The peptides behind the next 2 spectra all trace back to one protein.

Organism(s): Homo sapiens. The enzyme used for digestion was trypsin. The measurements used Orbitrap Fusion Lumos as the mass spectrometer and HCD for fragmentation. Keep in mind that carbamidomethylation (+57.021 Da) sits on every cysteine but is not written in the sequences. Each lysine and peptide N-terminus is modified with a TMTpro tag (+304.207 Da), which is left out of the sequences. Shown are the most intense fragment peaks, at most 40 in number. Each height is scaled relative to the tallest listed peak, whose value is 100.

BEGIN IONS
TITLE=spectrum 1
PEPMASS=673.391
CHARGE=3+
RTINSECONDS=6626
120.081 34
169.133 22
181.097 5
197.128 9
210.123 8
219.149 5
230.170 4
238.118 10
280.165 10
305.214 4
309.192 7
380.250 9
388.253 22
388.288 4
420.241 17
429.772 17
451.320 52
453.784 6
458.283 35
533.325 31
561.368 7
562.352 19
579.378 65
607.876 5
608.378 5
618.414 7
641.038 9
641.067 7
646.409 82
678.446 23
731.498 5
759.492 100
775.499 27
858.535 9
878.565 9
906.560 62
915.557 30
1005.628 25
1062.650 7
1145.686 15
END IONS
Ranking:
1. DIIIFVGT(+79.97)PVQK, very high
Peak annotations:
- 120.08: F immonium
- 169.13: internal PV-CO
- 197.13: internal PV
- 305.21: cleaved tag
- 388.25: y_4^2
- 420.24: b_1
- 429.77: y_5-H3PO4^2
- 451.32: y_1
- 458.28: y_6-H3PO4^2
- 533.33: b_2
- 561.37: y_2-H2O
- 562.35: y_2-NH3
- 579.38: y_2
- 618.41: a_3
- 646.41: b_3
- 678.45: y_3
- 731.50: a_4
- 759.49: b_4
- 775.50: y_4
- 858.54: y_5-H3PO4
- 878.57: a_5
- 906.56: b_5
- 915.56: y_6-H3PO4
- 1005.63: b_6
- 1062.65: b_7
- 1145.69: b_8-H3PO4

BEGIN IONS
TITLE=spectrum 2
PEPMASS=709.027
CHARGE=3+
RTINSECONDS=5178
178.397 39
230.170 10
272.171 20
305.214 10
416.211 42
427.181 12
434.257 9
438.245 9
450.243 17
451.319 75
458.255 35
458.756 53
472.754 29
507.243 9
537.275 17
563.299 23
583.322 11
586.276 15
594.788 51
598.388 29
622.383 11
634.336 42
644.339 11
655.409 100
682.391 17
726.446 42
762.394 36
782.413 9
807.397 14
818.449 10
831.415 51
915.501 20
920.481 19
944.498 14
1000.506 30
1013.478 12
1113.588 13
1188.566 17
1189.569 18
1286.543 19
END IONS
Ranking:
1. EEAQS(+79.97)LEDLAGFK, very high
Peak annotations:
- 305.21: cleaved tag
- 434.26: b_1
- 451.32: y_1
- 563.30: b_2
- 598.39: y_2
- 634.34: b_3
- 655.41: y_3
- 726.45: y_4
- 762.39: b_4
- 831.42: b_5-H3PO4
- 944.50: b_6-H3PO4
- 1188.57: b_8-H3PO4
- 1189.57: b_8-H3PO4 M+1
- 1286.54: b_8

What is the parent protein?
Proliferation marker protein Ki-67 (MKI67, P46013).